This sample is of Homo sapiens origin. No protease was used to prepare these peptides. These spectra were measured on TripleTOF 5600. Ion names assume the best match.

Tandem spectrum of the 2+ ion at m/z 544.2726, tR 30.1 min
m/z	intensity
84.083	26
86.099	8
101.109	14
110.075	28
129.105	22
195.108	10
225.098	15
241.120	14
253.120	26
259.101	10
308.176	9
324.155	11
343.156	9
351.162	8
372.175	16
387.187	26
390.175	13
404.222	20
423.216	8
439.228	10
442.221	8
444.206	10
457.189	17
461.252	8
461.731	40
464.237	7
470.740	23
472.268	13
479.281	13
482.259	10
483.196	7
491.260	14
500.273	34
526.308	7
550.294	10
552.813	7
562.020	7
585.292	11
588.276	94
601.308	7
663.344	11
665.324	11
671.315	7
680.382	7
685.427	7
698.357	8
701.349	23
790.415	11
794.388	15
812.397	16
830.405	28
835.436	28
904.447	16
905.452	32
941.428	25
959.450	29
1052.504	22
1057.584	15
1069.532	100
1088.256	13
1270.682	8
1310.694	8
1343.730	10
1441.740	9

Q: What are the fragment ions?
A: 253.120 y2 | 390.175 y3 | 588.276 y5 | 701.349 y6 | 830.405 y7 | 959.450 y8 | 387.187 b3 | 500.273 b4 | 835.436 b7 | 461.731 b8++ | 812.397 y7-H2O | 941.428 y8-H2O | 241.120 b2-NH3 | 482.259 b4-H2O | 904.447 b8-H2O | 905.452 b8-NH3 | 101.109 a1 | 225.098 HS internal | 372.175 EEI internal | 86.099 imm L/I

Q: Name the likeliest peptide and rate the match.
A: KEEIPTHSF [confident]

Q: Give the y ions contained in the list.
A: y2, y3, y5, y6, y7 and y8.

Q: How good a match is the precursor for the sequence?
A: The computed m/z is 544.2746; the error is therefore -3.6 ppm.

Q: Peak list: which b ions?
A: b3, b4, b7 and b8.